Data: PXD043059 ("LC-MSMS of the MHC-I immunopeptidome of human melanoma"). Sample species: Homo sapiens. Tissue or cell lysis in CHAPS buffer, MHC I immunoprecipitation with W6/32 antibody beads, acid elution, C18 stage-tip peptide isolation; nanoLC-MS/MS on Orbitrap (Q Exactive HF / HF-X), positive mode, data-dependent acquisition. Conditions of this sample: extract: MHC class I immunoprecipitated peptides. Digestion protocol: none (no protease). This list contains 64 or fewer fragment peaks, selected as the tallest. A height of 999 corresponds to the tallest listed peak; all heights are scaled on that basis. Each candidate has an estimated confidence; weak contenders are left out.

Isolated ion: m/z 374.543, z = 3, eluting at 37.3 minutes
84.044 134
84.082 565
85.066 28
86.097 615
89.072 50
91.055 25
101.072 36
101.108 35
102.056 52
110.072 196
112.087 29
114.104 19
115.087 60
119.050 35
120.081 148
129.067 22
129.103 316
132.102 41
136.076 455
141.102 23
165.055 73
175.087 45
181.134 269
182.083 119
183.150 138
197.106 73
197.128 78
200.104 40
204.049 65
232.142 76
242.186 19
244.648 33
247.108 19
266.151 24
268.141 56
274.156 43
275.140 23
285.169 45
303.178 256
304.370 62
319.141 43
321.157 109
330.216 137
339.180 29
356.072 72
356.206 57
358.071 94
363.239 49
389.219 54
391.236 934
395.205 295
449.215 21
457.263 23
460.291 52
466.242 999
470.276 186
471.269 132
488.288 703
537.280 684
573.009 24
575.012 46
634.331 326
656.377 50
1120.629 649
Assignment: KYVPPAAGRY
Posterior probability: 99%
Modifications: none
Chemical formula: C53H80N14O13
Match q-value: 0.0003
Taxon: Homo sapiens
Neutral mass: 1120.607 Da
Order not shown by the fragments: K1-V3, G8-R9
What each peak is: 84.082 [immonium K-NH3] | 101.072 [internal AG-CO] | 101.108 [a1] | 112.087 [immonium R-NH3] | 129.067 [internal AG] | 136.076 [immonium Y] | 182.083 [y1] | 197.128 [internal VP] | 200.104 [internal AAG] | 244.648 [b4^2] | 266.151 [internal PPA] | 274.156 [b2-H2O] | 275.140 [b2-NH3] | 285.169 [internal AGR] | 321.157 [y2-NH3] | 356.206 [internal AAGR] | 363.239 [a3] | 391.236 [b3] | 395.205 [y3] | 449.215 [y4-NH3] | 460.291 [a4] | 466.242 [y4] | 470.276 [b4-H2O] | 488.288 [b4] | 537.280 [y5] | 634.331 [y6] | 656.377 [b6]